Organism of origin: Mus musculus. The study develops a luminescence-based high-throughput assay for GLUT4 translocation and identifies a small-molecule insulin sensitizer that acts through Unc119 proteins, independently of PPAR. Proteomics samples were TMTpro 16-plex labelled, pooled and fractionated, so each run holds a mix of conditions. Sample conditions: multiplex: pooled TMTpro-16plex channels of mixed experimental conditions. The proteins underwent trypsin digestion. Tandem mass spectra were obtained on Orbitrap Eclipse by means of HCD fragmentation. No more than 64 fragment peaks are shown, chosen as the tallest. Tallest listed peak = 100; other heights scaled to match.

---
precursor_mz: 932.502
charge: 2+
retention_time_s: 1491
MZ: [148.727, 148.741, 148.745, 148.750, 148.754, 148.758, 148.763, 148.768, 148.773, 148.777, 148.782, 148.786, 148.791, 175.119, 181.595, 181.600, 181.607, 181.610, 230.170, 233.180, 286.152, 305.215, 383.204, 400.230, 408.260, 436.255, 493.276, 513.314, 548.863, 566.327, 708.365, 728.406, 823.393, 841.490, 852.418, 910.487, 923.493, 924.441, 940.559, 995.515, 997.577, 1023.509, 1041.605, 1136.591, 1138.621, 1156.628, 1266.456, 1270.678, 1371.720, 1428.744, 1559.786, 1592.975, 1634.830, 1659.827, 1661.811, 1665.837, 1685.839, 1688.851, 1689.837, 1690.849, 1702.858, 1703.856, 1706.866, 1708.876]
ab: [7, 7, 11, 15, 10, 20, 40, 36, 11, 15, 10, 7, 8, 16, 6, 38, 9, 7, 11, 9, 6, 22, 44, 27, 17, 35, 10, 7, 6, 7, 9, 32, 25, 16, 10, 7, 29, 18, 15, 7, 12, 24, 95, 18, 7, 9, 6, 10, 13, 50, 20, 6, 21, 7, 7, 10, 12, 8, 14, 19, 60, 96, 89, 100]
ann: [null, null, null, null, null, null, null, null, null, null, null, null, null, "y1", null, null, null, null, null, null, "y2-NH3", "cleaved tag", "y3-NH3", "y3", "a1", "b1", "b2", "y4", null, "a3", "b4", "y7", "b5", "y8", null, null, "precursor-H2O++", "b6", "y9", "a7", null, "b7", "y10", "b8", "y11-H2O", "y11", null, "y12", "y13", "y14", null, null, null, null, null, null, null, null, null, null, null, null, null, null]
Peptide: (tmtpro)-MGTNDTVIGGTLPQR, 99%
Chemical formula: C72[13C]7H135N21[15N]2O26S
Calculated mass: 1862.9845 Da
Matched intensity: 42%
Bond coverage: 11 of 14
Species: Mus musculus
Precursor neutral mass: 1862.989 Da
Specificity: one end was not made by the enzyme
Order not fixed by the main ion series: G9-T11, P13-Q14